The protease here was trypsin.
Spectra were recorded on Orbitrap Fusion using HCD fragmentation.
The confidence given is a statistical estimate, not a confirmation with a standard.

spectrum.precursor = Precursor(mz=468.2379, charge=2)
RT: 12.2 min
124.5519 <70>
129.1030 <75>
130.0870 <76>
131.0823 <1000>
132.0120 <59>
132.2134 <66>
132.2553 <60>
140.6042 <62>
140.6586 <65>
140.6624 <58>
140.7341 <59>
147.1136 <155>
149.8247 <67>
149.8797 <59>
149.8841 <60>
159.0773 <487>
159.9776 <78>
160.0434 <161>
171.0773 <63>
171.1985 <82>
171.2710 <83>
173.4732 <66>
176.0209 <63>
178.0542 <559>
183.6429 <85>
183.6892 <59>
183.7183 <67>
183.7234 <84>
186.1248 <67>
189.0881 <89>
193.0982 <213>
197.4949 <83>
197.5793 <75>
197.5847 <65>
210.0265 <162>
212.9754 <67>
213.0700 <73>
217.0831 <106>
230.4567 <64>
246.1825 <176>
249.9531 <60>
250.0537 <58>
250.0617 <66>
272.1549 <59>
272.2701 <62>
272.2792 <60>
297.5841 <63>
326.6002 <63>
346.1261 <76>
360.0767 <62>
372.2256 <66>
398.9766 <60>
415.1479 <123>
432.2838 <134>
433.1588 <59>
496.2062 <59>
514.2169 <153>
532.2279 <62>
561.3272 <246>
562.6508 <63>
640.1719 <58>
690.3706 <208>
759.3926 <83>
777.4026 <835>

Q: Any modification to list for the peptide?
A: No, none to report.

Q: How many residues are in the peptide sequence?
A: 9 residues long.

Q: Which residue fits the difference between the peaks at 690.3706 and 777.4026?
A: Difference 87.0320, in line with serine (S) (residue mass 87.0320).

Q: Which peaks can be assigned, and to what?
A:
ion	m/z
y1-H2O	129.1030
y1-NH3	130.0870
a2	131.0823
y1	147.1136
b2	159.0773
int SE-CO	189.0881
int SE	217.0831
y2	246.1825
int SEE	346.1261
y4	432.2838
int SEES	433.1588
y5	561.3272
y6	690.3706
y7-H2O	759.3926
y7	777.4026

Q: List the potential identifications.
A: SASEESVVK [0.99]

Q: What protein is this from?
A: Trigger factor (tig, A0A6G7GXQ7, Kuenenia stuttgartiensis), residues 347 to 355.

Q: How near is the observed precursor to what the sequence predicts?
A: Taking 468.2376 as the calculated m/z, the error equals +0.5 ppm.